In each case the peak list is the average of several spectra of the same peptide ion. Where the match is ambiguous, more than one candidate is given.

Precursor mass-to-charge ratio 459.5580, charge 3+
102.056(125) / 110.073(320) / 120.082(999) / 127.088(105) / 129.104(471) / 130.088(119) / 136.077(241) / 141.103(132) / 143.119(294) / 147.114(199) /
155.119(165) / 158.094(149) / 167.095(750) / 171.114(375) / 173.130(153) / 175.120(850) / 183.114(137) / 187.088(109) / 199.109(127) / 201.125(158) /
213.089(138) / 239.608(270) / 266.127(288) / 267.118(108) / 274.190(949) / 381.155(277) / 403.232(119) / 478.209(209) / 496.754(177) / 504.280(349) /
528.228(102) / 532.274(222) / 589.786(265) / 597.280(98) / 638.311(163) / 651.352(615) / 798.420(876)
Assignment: TPDAH(cam)FFTEVR
Confidence: secure
Elemental formula: C62H89N17O19 | Monoisotopic mass: 1375.6521 Da | Cleavages seen: 10 of 10
What each peak is: imm F = 120.082, y2 = 274.190, y6 = 798.420, y1 = 175.120, y5 = 651.352, a2 = 171.114, y4 = 504.280, imm H = 110.073, internal AH(cam) = 266.127, internal DAH(cam) = 381.155, y9 2+ = 589.786, y8 2+ = 532.274, internal PDAH(cam) = 478.209, y7 2+ = 496.754, y10 2+ = 638.311, y1-NH3 = 158.094, internal PD = 213.089, b2 = 199.109, imm E = 102.056, y3 = 403.232, internal DAH(cam)F = 528.228

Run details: The sample was prepared from Escherichia coli. Fragmented using HCD.